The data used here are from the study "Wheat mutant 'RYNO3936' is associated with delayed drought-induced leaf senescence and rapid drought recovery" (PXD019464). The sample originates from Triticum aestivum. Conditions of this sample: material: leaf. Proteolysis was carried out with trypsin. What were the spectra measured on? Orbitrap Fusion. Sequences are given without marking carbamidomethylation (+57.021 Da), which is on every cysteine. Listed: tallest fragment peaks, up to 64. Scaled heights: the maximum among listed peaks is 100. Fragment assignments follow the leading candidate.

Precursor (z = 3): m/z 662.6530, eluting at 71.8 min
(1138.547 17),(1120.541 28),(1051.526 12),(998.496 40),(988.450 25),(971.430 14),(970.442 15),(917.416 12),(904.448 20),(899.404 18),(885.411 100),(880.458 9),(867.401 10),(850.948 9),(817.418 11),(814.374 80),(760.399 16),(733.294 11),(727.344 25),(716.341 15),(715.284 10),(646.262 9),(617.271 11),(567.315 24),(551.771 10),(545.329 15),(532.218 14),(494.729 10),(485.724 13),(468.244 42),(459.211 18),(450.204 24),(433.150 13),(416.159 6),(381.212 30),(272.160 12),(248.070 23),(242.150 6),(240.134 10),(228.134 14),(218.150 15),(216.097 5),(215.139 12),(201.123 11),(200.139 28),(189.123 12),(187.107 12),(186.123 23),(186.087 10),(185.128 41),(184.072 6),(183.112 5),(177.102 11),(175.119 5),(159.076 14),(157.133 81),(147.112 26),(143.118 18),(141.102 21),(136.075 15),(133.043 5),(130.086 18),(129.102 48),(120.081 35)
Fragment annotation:
- y1 +K, 147.11
- y2 +A, 218.15
- y3 +Y, 381.21
- y4 +S, 468.24
- y5 +V, 567.32
- y6 +C, 727.34
- y7 +S, 814.37
- y8 +A, 885.41
- y9 +L, 998.50
- b2 +AI, 185.13
- b3 +S, 272.16
- b6 +CGQ, 617.27
- b7 +V, 716.34
- b9 +NS, 917.42
- b10 +A, 988.45
- y1-18, 129.10
- y1-17, 130.09
- y2-18, 200.14
- y2-17, 201.12
- y8-18, 867.40
- y10-18, 1051.53
- y11-18, 1138.55
- b9-18, 899.40
- b10-18, 970.44
- b10-17, 971.43
- a2, 157.13
- internal SA, 159.08
- internal GQ, 186.09
- internal VS, 187.11
- internal QV, 228.13
- internal SC, 248.07
- internal SCGQ, 433.15
- Imm-C(cam), 133.04
- Imm-Y, 136.08
Suggested sequence: AISCGQVNSALASCVSYAK
Chance of being right: 99%
Could also be: none
PTMs: only the fixed ones
Precursor error: +1.3 ppm
Explained intensity: 69%
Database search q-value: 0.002
Cleavage: one end was not made by the enzyme